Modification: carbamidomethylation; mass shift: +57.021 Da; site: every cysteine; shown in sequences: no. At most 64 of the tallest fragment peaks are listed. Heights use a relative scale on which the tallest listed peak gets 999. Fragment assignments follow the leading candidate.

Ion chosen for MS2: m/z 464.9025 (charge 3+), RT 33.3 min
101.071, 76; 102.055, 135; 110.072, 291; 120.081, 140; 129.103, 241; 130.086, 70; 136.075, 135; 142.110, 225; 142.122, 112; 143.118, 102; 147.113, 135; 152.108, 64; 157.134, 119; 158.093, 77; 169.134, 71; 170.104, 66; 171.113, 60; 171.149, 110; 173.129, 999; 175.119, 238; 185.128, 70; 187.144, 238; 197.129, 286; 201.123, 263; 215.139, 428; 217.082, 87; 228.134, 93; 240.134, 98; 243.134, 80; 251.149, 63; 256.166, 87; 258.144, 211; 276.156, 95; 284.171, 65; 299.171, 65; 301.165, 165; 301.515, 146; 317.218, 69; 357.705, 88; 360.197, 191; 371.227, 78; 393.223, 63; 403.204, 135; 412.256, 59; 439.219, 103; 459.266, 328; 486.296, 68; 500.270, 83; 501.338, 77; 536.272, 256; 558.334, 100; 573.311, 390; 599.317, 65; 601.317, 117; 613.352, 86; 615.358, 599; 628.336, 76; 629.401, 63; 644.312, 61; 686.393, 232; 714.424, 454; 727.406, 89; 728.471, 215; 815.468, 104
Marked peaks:
147.113	y1 +K
276.156	y2 +E
439.219	y3 +Y
536.272	y4 +P
258.144	b2 +KE
371.227	b3 +I
500.270	b4 +E
613.352	b5 +L
129.103	y1-H2O
130.086	y1-NH3
240.134	b2-H2O
102.055	imm E
136.075	imm Y
Top candidate: KEIELEDPYEK
Probability correct: 90%
Alternative assignments: n/a
Bonds covered: 8 of 10; Protein: Chaperonin GroEL (groL, A0ABY6I7C9); Position in protein: 57-67; Observed mass: 1391.686 Da; Specificity: one end was not made by the enzyme

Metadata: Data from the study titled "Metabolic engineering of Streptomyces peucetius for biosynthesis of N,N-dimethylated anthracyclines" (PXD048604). The sample was prepared from Streptomyces peucetius subsp. caesius. Digested with trypsin. Instrument and fragmentation method: Q Exactive HF, HCD.